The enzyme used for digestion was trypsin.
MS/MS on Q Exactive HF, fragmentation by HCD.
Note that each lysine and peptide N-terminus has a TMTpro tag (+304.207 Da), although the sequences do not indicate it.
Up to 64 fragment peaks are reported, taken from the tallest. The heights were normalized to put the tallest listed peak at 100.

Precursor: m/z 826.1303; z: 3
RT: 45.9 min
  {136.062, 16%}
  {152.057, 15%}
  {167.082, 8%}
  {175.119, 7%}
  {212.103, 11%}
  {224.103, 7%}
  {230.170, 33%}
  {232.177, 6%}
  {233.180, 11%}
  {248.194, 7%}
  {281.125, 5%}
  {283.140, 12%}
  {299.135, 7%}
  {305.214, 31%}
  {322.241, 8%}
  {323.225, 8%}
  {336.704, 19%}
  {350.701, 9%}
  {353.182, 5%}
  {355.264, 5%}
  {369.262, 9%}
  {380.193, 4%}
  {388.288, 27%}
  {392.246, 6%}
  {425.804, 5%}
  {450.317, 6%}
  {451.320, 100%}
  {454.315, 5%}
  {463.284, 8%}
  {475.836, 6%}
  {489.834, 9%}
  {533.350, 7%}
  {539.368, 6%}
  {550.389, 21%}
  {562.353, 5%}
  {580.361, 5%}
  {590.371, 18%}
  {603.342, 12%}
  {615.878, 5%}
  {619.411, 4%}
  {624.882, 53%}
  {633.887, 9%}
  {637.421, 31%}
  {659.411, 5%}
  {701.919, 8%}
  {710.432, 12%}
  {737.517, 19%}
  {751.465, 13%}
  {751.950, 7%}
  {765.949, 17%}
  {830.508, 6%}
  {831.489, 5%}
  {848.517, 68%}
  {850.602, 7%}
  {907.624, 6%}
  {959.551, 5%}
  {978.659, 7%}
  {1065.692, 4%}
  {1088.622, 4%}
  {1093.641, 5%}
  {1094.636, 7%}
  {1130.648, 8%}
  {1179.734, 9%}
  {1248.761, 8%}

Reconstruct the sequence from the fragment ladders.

Precursor m/z = 826.1303, charge = 3+, neutral mass = 2475.369 Da.

y ions: C-terminus first, starting mass water plus a proton (19.018):
y1 451.320: +432.302 = K(+304.21)
y2 550.389: +99.069 = V
y3 637.421: +87.032 = S
y4 751.465: +114.044 = N
y5 848.517: +97.052 = P
y? 1130.648: +282.131 = a gap of unknown composition
From the final y ion to the full peptide (MH+): 1345.73 = a gap of unknown composition

b ladder, starting at 1.007 for a proton, read from the N-terminus:
b1 737.517: +736.510 = K(+304.21) with the terminal +304.21
b2 850.602: +113.085 = L/I
b3 907.624: +57.022 = G
b4 978.659: +71.035 = A
b5 1065.692: +87.033 = S
b6 1179.734: +114.042 = N

Joining the ladders at b 1179.734 and y 1130.648: 167.00 = S(+79.97)

These singly charged ions give only part of the sequence: KLGASNS[+79.9663][282.131 Da]PNSVK. Each L may be isoleucine.

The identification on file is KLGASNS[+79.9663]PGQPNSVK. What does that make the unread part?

Gap 282.131 -> PGQ (282.133)
Whole peptide: calculated 2475.367 Da, measured 2475.369.

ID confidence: almost certain
Assignments:
ion	m/z
int(PN)	212.103
int(PNS-H2O)	281.125
int(PGQ)	283.140
int(PNS)	299.135
cleaved tag	305.214
b1++	369.262
int(PGQP)	380.193
b2++	425.804
y1	451.320
b3++	454.315
b4++	489.834
b5++	533.350
y2	550.389
b6++	590.371
y3-H2O	619.411
b7-H3PO4++	624.882
y3	637.421
b9-H3PO4++	701.919
b1	737.517
y4	751.465
b10-H3PO4++	765.949
y5-H2O	830.508
y5-NH3	831.489
y5	848.517
b2	850.602
b3	907.624
y6-NH3	959.551
b4	978.659
b5	1065.692
y8	1130.648
b6	1179.734
b7-H3PO4	1248.761